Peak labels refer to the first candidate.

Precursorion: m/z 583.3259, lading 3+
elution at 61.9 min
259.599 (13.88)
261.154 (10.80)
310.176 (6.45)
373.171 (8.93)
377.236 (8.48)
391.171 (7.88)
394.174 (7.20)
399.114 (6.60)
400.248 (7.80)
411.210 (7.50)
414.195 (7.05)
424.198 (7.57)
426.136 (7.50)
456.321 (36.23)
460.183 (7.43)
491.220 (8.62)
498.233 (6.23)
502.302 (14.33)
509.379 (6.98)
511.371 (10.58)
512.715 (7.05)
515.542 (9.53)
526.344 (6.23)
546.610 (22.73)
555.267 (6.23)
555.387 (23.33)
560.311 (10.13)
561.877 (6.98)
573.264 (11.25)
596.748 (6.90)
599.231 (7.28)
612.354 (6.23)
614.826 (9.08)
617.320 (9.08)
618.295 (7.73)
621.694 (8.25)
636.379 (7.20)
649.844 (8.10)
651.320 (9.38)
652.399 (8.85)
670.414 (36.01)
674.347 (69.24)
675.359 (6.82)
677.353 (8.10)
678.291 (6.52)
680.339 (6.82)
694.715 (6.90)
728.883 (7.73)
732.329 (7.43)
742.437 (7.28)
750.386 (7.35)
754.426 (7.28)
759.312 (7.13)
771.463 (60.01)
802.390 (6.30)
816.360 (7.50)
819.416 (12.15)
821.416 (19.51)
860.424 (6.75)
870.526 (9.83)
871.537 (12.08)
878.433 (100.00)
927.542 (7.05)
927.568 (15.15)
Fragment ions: [(261.154, "y2"), (502.302, "y4"), (617.320, "y5"), (674.347, "y6"), (821.416, "y7"), (411.210, "y7^2"), (878.433, "y8"), (456.321, "b4"), (555.387, "b5"), (670.414, "b6"), (771.463, "b7"), (870.526, "b8"), (927.542, "b9"), (860.424, "y8-H2O"), (652.399, "b6-H2O"), (754.426, "b7-NH3"), (377.236, "b7-H2O^2"), (614.826, "b12-H2O^2"), (373.171, "internal DTVG"), (414.195, "internal GDQI")]
Call: KLTIVDTVGFGDQINK - almost certain, 99%
Elemental formula: C78H130N20O25
Theoretical neutral mass: 1746.9516 Da
Mass error: +2.4 ppm
Bonds covered: 10 of 15
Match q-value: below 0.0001
Species: Homo sapiens
Neutral mass: 1746.956 Da

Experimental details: Taxonomy: Homo sapiens. Recorded for this sample: material: cerebral cortex; clinical group: chronic traumatic encephalopathy; extract: sarkosyl-insoluble fraction. The proteins were cleaved with trypsin. Mass spectrometer used: timsTOF Pro.